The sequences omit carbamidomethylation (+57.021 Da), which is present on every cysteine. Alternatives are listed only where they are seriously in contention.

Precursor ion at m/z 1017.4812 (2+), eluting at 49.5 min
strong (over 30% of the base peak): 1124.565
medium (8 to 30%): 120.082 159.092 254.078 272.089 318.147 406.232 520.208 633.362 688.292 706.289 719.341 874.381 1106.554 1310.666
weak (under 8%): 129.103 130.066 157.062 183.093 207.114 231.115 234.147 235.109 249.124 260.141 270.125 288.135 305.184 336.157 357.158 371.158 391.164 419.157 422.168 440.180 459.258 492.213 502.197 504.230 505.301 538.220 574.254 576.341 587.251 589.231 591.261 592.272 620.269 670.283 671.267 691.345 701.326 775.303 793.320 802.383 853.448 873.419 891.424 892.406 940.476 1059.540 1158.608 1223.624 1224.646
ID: N(+0.98)SSFTWSVPSSGYGAVTASK
Estimated confidence: almost certain, 99%
Lower-ranked matches: nothing close
Mods: deamidation on N1
Elemental formula: C90H132N22O32
Calculated monoisotopic mass: 2032.9378 Da
Error: +4.9 ppm
Bond coverage: 12 of 19
Taxon: Homo sapiens
Neutral mass: 2032.948 Da
Residues whose order the peaks leave open: N1-T5, P9-S10, G12-Y13, S19-K20
What each peak is: 120.082 [immonium F], 129.103 [y1-18], 159.092 [immonium W], 207.114 [internal-SF-28], 231.115 [internal-FT-18], 234.147 [y2], 235.109 [internal-SF], 249.124 [internal-FT], 260.141 [internal-TW-28], 270.125 [internal-TW-18], 272.089 [b3-18], 288.135 [internal-TW], 305.184 [y3], 318.147 [internal-SFT-18], 336.157 [internal-SFT], 406.232 [y4], 419.157 [b4-18], 492.213 [internal-PSSGY], 505.301 [y5], 520.208 [b5-18], 538.220 [b5], 576.341 [y6], 633.362 [y7], 706.289 [b6-18], 793.320 [b7-18], 853.448 [y9], 940.476 [y10], 1106.554 [y12-18], 1124.565 [y12], 1223.624 [y13], 1310.666 [y14]

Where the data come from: Sample origin: Homo sapiens. Proteolysis was carried out with trypsin. Fragmentation technique: HCD.